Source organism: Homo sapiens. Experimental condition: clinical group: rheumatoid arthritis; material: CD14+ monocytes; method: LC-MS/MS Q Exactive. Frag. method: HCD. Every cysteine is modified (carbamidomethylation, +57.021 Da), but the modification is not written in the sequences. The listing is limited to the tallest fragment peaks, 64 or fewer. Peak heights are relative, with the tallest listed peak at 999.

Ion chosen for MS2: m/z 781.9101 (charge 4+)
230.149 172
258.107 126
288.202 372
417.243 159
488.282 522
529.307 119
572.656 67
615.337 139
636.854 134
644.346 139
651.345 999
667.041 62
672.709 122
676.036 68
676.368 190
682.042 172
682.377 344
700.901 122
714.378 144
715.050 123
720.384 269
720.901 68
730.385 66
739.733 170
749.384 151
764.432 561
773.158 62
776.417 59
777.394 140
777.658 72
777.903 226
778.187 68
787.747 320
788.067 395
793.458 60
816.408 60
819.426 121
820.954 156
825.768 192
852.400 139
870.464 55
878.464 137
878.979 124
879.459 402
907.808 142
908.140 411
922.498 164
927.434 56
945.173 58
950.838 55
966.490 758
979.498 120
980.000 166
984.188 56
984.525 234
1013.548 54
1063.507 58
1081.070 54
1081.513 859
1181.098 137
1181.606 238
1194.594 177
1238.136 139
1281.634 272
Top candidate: SSTKGQTKRNLAKGKEESLDSDLYAELR
Conf.: 0.99
Modifications: none | Calculated monoisotopic mass: 3123.6160 Da | Explained intensity: 71% | Source protein: Platelet basic protein (PPBP, P02775) | Position in protein: 35-62 | Taxon: Homo sapiens | Measured neutral mass: 3123.611 Da
Labelled peaks: [(230.149, "int. TK"), (258.107, "b3-H2O"), (288.202, "y2"), (417.243, "y3"), (488.282, "y4"), (529.307, "b15^3"), (615.337, "b17^3"), (636.854, "b12^2"), (644.346, "b18^3"), (651.345, "y5"), (682.042, "b19^3"), (682.377, "b19^3 iso1"), (700.901, "b13^2"), (720.384, "b20^3"), (720.901, "b14-NH3^2"), (749.384, "b21^3"), (764.432, "y6"), (777.658, "parent-NH3^4"), (777.903, "parent-NH3^4 iso1"), (787.747, "b22^3"), (793.458, "b15^2"), (879.459, "y7"), (907.808, "y24^3"), (908.140, "y24^3 iso1"), (922.498, "b17^2"), (966.490, "y8"), (984.188, "b27^3"), (1013.548, "b19-H2O^2"), (1063.507, "y9-H2O"), (1081.513, "y9"), (1181.098, "b22^2"), (1181.606, "b22^2 iso1"), (1194.594, "y10"), (1281.634, "y11")]